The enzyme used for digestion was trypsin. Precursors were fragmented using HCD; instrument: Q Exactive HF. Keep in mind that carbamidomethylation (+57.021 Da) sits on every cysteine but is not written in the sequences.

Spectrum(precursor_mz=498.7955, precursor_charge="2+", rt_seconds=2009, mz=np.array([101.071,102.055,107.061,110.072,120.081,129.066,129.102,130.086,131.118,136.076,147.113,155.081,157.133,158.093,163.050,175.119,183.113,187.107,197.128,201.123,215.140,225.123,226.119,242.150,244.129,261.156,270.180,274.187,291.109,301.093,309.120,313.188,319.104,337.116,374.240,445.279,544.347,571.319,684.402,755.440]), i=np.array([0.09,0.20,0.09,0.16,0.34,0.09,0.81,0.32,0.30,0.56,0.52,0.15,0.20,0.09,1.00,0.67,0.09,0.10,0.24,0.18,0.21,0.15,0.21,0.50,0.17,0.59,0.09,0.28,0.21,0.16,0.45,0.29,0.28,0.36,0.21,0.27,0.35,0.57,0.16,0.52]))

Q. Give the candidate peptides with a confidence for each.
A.
  LQALPAEVR: firm

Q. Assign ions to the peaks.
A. imm Q (101.071), imm E (102.055), y1-17 (158.093), y1 (175.119), b2-17 (225.123), b2 (242.150), y2 (274.187), b3 (313.188), y5 (571.319), y6 (684.402), y7 (755.440)

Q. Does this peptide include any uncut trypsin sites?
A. No missed cleavages.

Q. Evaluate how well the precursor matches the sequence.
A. The computed m/z is 498.7955; the error is therefore +0.1 ppm.

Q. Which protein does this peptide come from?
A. Delta-1-pyrroline-5-carboxylate synthase (P5CS, B7GBH2), residues 329 to 337.